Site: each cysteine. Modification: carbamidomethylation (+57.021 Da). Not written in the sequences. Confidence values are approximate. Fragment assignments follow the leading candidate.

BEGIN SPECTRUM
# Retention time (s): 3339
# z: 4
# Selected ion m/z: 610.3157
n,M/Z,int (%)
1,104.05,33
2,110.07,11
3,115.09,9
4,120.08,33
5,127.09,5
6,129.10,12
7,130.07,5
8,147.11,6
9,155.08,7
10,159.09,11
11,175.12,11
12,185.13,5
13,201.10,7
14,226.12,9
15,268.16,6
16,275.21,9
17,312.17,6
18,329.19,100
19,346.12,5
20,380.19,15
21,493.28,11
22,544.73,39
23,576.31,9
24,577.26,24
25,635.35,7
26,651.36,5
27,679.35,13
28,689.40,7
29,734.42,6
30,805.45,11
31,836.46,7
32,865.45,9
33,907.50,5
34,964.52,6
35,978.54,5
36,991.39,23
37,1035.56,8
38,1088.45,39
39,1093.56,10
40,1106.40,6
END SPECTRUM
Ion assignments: imm(H) (110.07); imm(F) (120.08); y1-H2O (129.10); y1 (147.11); imm(W) (159.09); y2 (275.21); b3 (380.19); b4 (493.28); y4 (576.31); a5 (651.36); b5 (679.35); y5 (689.40); y6 (836.46); y7 (907.50); y8 (978.54); y9 (1093.56)
Candidates: {"IEHLWPQGPSTVDAAFLWDKK": 0.99}
Modifications: none
Monoisotopic mass: 2437.2430 Da
Matched intensity: 30%

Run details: The protease used was trypsin. Data were collected on Q Exactive HF-X.